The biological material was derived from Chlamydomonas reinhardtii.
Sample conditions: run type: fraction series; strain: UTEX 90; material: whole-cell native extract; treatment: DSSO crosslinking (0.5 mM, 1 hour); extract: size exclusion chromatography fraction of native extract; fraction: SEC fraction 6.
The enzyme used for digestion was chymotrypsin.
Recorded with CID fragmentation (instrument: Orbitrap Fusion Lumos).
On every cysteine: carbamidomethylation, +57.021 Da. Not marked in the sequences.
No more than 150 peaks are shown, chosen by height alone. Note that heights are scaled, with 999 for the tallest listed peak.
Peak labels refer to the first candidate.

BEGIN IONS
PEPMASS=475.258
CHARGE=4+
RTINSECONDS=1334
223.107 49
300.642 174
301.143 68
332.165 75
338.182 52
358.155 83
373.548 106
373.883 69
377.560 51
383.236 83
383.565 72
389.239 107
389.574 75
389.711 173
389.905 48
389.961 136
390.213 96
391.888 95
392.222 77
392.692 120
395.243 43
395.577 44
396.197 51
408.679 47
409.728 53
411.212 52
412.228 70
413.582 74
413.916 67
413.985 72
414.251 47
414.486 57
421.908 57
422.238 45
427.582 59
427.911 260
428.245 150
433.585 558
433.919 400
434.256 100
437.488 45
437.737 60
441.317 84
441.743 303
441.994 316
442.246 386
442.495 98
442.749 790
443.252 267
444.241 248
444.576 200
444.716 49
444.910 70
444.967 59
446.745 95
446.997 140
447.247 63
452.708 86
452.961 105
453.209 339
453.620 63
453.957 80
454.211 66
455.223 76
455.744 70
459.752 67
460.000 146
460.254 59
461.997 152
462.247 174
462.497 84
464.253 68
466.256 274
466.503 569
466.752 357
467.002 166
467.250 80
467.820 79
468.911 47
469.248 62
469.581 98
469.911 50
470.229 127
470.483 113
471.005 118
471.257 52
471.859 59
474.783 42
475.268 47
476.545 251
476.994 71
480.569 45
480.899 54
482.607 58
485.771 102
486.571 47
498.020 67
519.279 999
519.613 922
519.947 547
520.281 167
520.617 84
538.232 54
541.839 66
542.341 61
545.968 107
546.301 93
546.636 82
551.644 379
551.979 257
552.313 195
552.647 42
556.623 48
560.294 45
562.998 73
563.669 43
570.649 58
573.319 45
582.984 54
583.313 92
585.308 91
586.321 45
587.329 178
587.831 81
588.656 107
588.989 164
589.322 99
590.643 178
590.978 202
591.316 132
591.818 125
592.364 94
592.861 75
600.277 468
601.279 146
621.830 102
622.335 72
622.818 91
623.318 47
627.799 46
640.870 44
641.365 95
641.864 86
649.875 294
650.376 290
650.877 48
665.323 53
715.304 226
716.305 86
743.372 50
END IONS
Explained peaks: 338.182 -> y2 +RY | 453.209 -> y3 +D | 600.277 -> y4 +F | 300.642 -> y4++ | 715.304 -> y5 +D | 358.155 -> y5++ | 408.679 -> y6++ +T | 665.323 -> y12++ | 486.571 -> y13+++ +Q | 590.643 -> y16+++ +LAK | 441.317 -> b4 | 541.839 -> b11++ | 592.364 -> b12++ +T | 395.243 -> b12+++ | 649.875 -> b13++ +D | 433.585 -> b13+++ | 482.607 -> b14+++ +F | 640.870 -> b13-H2O++ | 641.365 -> b13-NH3++ | 471.005 -> prec-NH3++++ | 301.143 -> y4++ M+1 | 395.577 -> b12+++ M+1 | 433.919 -> b13+++ M+1 | 434.256 -> b13+++ M+2 | 454.211 -> y3 M+1 | 471.257 -> prec-NH3++++ M+1 | 542.341 -> b11++ M+1 | 590.978 -> y16+++ M+1 | 591.316 -> y16+++ M+2 | 592.861 -> b12++ M+1 | 601.279 -> y4 M+1 | 641.864 -> b13-NH3++ M+1 | 650.376 -> b13++ M+1 | 650.877 -> b13++ M+2 | 716.305 -> y5 M+1
Interpretation: KLAKQAAKAATTDFDRY
Certainty: 99%
Other contenders: none found
PTMs: none | Theoretical neutral mass: 1897.0058 Da | Explained intensity: 24% | Bonds covered: 8 of 16 | Protein match: Large ribosomal subunit protein eL14 domain-containing protein (CHLRE_17g701200v5, A8IQE3) | Location: 92-108 | Precursor neutral mass: 1897.003 Da